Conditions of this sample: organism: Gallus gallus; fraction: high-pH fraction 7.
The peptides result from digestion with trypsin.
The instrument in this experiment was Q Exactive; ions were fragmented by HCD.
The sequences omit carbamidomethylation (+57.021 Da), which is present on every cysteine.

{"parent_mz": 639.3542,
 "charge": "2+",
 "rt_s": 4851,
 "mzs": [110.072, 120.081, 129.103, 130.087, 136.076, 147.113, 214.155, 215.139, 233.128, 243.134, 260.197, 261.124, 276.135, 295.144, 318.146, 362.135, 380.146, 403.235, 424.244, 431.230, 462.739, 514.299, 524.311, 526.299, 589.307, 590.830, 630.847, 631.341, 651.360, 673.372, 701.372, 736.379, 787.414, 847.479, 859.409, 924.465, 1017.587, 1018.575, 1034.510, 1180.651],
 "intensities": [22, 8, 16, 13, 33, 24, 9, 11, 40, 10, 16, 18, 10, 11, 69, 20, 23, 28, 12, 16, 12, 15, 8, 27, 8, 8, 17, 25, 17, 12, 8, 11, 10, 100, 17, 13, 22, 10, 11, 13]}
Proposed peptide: PYGLPVHGGPGVK, probability 0.99
Modified residues: none
Elemental formula: C60H92N16O15
Calculated mass: 1276.6928 Da
Error: +0.8 ppm
Backbone bonds with an ion: 7 of 12
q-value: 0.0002
Observed mass: 1276.694 Da
Order taken from the database: P5-V6, G8-V12
Fragment annotation: immonium H (110.072), y1-H2O+ (129.103), y1-NH3+ (130.087), immonium Y (136.076), y1+ (147.113), a2+ (233.128), b2+ (261.124), b3+ (318.146), a4+ (403.235), y9++ (424.244), b4+ (431.230), y6+ (514.299), y12++ (590.830), p-NH3++ (630.847), y7+ (651.360), y9+ (847.479), y11+ (1017.587), y12+ (1180.651)